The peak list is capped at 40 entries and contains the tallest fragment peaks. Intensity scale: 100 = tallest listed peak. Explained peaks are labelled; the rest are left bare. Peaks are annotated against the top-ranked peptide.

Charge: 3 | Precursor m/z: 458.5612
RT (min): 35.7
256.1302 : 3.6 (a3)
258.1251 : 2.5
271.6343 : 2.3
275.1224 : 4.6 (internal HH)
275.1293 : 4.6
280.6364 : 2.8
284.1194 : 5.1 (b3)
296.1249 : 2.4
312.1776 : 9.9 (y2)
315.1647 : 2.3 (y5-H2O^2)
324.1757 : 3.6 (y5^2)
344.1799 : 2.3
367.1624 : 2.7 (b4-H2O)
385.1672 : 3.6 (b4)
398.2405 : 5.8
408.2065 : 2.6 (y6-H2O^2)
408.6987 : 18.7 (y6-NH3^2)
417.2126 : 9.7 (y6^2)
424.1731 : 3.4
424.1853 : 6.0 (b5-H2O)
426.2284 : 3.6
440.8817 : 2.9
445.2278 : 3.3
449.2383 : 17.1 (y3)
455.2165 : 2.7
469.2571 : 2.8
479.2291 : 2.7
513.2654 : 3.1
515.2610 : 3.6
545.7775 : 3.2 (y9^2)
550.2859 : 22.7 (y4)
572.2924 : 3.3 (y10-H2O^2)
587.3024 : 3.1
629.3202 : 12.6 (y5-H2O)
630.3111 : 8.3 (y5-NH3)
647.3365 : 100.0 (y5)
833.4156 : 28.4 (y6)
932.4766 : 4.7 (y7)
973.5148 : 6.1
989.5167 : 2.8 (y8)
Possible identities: {"DPATGVWPTHHR": 0.99}
Chemical formula: C61H88N20O17
Theoretical neutral mass: 1372.6636 Da
Error: -1.4 ppm
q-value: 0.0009
Source protein: Succinate--CoA ligase [ADP-forming] subunit beta (sucC, B8GYZ1)
Location: 160-171
Order not fixed by the main ion series: D1-A3, H11-R12

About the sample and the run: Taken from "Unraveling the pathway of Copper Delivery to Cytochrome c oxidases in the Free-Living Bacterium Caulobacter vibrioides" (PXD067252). Derived from Caulobacter vibrioides NA1000. Sample conditions: strain: NA1000; material: whole cells. Peptides were generated by digestion with trypsin. The instrument used was timsTOF Pro.